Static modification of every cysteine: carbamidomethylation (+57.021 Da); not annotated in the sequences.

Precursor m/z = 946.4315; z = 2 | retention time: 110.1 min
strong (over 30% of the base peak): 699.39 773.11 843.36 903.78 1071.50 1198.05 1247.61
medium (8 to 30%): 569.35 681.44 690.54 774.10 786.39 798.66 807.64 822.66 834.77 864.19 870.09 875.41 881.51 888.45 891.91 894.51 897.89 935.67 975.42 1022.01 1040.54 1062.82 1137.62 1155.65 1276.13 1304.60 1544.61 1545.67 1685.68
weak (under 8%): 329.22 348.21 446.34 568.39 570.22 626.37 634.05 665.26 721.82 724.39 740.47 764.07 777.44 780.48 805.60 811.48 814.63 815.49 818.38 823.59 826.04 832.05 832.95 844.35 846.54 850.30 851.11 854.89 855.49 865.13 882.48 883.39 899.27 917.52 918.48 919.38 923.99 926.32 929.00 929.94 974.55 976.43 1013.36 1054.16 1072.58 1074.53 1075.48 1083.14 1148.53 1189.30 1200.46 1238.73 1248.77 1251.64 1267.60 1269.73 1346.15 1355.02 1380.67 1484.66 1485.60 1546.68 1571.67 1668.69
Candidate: TFVPDEEVGGHQGMELF, probability 0.99
PTMs: none
Monoisotopic mass: 1890.8458 Da
Intensity explained: 26%
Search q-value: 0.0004
Measured neutral mass: 1890.848 Da
Labelled peaks: 975.42 y9, 1074.53 y10, 1544.61 y14, 773.11 y14++, 822.66 y15++, 348.21 b3, 818.38 b7, 917.52 b8, 974.55 b9, 1484.66 b14, 807.64 b15++, 864.19 b16++, 843.36 y7-H2O, 899.27 b8-H2O, 1013.36 b10-H2O, 976.43 y9 iso1, 1075.48 y10 iso1, 1485.60 b14 iso1, 1545.67 y14 iso1

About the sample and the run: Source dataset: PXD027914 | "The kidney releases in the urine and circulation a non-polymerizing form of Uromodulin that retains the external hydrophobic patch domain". The material is from Homo sapiens. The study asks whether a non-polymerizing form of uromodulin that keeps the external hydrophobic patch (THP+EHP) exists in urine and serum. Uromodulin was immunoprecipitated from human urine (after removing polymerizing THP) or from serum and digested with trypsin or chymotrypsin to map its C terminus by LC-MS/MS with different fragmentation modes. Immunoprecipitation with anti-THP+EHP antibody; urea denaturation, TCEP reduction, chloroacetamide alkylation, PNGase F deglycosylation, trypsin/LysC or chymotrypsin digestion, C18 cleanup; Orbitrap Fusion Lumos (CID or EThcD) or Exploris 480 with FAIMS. Sample conditions: method: Orbitrap Fusion Lumos, chymotrypsin digest, CID. Cleaved with chymotrypsin. How were the ions fragmented? By CID. Fragment m/z values are accurate only to about 0.5.